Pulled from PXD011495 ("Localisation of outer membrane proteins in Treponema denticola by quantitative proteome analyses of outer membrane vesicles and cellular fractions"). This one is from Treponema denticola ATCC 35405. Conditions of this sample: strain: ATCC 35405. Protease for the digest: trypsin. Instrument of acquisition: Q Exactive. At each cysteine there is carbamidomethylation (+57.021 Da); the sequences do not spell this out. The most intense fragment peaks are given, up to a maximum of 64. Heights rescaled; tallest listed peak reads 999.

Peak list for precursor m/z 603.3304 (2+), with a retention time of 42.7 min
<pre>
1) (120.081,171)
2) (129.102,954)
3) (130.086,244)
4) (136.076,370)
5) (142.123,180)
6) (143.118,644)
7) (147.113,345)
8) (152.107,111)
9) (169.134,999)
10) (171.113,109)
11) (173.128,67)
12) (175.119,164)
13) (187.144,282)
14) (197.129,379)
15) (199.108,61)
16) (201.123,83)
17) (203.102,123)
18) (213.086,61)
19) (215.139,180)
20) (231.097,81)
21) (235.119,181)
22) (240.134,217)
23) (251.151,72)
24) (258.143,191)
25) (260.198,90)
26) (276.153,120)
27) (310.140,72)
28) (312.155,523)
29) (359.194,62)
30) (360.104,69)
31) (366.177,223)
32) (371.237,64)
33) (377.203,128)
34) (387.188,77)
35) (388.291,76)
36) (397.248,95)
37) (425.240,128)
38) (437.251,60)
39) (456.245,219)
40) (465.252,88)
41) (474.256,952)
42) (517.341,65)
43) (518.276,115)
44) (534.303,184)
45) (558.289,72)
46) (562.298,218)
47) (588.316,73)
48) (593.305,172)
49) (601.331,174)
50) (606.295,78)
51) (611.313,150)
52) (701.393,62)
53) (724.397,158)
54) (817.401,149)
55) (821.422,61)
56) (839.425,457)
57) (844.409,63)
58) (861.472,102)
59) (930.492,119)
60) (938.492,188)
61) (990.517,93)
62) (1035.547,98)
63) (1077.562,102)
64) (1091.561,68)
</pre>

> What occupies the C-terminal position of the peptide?
Lysine (K).

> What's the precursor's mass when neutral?
First m/z − 1.00728, then × 2: 1204.646 Da.

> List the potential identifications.
GIPVDIHPTEK
Probability: 99%

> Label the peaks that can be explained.
- 129.10: y1-18
- 130.09: y1-17
- 143.12: a2
- 147.11: y1
- 171.11: b2
- 258.14: y2-18
- 276.15: y2
- 312.16: PVD internal
- 359.19: y3-18
- 366.18: DIH internal
- 377.20: y3
- 425.24: IPVD internal
- 456.25: y4-18
- 474.26: y4
- 518.28: y9^2
- 562.30: PVDIH internal
- 593.31: y5-18
- 611.31: y5
- 724.40: y6
- 821.42: y7-18
- 839.43: y7
- 938.49: y8
- 1035.55: y9

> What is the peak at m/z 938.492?
Assignment for m/z 938.492: y8, i.e. the last 8 residues (VDIHPTEK), charge 1+.

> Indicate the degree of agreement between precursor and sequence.
The theoretical m/z is 603.3299, which gives an error of +0.9 ppm.

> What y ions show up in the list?
y1, y2, y3, y4, y5, y6, y7, y8 and y9.

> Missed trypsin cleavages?
No missed cleavages.